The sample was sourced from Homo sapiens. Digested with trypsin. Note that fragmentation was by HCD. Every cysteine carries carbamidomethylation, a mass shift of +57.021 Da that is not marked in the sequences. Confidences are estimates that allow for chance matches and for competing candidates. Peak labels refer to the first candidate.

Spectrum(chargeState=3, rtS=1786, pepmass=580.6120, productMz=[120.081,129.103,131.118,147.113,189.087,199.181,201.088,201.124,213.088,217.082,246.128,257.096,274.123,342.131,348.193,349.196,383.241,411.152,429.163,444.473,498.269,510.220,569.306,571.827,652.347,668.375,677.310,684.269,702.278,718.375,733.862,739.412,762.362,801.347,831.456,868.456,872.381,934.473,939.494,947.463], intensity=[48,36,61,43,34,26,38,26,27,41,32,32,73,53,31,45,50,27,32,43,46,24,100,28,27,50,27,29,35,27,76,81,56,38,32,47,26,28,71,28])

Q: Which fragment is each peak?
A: {"147.113": "y1", "383.241": "y3", "498.269": "y4", "569.306": "y5", "668.375": "y6", "739.412": "y7", "868.456": "y8", "939.494": "y9", "733.862": "y14++", "274.123": "b2", "702.278": "b6", "801.347": "b7", "872.381": "b8", "129.103": "y1-H2O", "684.269": "b6-H2O", "246.128": "a2", "189.087": "int. ES-CO", "201.088": "int. AE", "213.088": "int. PD", "217.082": "int. ES", "342.131": "int. PDE", "429.163": "int. PDES"}

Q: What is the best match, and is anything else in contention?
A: ICPDESVAEAVAN[+0.9840]HVK 0.99

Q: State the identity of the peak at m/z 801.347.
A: At m/z 801.347 the ion is b7, which denotes the first 7 residues (ICPDESV), charge 1+.

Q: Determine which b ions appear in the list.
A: b2, b6, b7 and b8.